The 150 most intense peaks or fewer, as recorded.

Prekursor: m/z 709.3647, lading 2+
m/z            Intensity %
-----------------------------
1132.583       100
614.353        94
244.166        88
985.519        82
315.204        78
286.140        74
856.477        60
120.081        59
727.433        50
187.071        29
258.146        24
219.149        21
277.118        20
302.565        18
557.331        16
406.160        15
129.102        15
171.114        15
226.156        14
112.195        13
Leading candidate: ADVFEELGLEAPK, 99%
Modifications: none
Elemental formula: C64H100N14O22
Precursor error: +0.8 ppm
Explained intensity: 94%
Bonds covered: 9 of 12
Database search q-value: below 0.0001
Measured neutral mass: 1416.715 Da
Order not fixed by the main ion series: A1-D2, L9-E10, P12-K13
Labelled peaks: Imm-F = 120.081 | y1-H2O = 129.102 | internal LG = 171.114 | b2 = 187.071 | y2-H2O = 226.156 | y2 = 244.166 | a3 = 258.146 | internal FE = 277.118 | b3 = 286.140 | y3 = 315.204 | internal FEE = 406.160 | y5 = 557.331 | y6 = 614.353 | y7 = 727.433 | y8 = 856.477 | y9 = 985.519 | y10 = 1132.583

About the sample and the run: The sample under study is from Microbacterium sp. Experimental condition: strain: Viu2A. The proteins underwent trypsin digestion. Mass spectrometer used: Q Exactive HF.